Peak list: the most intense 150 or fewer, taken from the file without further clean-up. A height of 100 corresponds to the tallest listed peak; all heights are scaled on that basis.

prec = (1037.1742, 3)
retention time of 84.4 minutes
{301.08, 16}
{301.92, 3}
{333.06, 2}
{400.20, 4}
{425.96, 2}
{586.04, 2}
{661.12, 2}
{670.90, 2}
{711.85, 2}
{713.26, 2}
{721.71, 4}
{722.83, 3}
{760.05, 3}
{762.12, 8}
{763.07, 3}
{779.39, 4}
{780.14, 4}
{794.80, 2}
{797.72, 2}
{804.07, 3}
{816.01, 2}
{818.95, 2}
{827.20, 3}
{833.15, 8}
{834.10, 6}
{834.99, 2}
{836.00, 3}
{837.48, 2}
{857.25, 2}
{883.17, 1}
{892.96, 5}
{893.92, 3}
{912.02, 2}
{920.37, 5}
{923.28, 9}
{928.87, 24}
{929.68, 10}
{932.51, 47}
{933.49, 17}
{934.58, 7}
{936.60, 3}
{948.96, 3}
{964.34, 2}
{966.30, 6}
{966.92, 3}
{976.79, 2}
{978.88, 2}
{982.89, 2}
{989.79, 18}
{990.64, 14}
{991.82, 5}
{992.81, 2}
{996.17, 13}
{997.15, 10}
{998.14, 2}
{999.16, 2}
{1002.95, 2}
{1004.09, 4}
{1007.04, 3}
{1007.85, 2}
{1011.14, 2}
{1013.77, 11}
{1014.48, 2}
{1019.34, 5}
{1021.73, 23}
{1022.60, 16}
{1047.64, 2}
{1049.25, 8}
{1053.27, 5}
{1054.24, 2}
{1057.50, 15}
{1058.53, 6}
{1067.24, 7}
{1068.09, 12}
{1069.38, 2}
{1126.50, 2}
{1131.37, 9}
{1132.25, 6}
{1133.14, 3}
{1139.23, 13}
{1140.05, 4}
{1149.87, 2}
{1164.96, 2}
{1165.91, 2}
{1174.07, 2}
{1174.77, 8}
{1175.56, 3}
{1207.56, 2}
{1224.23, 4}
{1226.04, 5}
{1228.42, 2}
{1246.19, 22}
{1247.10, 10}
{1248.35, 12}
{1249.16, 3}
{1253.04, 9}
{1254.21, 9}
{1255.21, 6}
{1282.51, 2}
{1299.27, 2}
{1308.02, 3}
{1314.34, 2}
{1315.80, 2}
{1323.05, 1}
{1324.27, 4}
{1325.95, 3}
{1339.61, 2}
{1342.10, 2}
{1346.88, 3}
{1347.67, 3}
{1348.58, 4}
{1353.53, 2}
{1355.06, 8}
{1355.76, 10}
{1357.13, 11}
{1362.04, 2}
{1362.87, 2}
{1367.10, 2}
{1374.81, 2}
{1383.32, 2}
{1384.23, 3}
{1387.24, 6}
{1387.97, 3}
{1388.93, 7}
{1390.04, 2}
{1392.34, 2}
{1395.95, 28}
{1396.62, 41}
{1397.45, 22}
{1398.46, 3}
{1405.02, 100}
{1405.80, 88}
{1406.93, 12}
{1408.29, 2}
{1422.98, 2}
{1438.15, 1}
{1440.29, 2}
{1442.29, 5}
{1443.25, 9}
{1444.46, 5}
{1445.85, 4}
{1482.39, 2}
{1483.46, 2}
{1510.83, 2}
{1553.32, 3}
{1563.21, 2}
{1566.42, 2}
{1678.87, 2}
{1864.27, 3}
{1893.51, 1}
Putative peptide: GPLENLADHLADPVN[+0.9840]NNAWAYATNFVPGK, probability 35% / GPLENLADHLADPVNNN[+0.9840]AWAYATNFVPGK, probability 35% / GPLENLADHLADPVNN[+0.9840]NAWAYATNFVPGK, probability 15%
The doubt is over which residue is modified.
Precursor neutral mass: 3108.501 Da
Peak identities, taking the likeliest candidate: {"301.08": "y3", "400.20": "y4", "721.71": "b14 2+", "762.12": "y7", "763.07": "y7 M+1", "779.39": "b15 2+", "833.15": "y8", "923.28": "y17-H2O 2+", "928.87": "b18 2+", "932.51": "y17 2+", "989.79": "y18 2+", "996.17": "y9", "997.15": "y9 M+1", "1021.73": "b19 2+", "1057.50": "b20 2+", "1067.24": "y10", "1131.37": "b11", "1132.25": "b11 M+1", "1139.23": "b21 2+", "1246.19": "b12", "1247.10": "b12 M+1", "1355.76": "b25 2+", "1357.13": "y25 2+", "1395.95": "b26-H2O 2+", "1405.02": "b26 2+"}

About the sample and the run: Protein digestion was performed with trypsin. Fragmentation mode: CID. Fragments were measured at unit resolution, so match them within 0.5 m/z.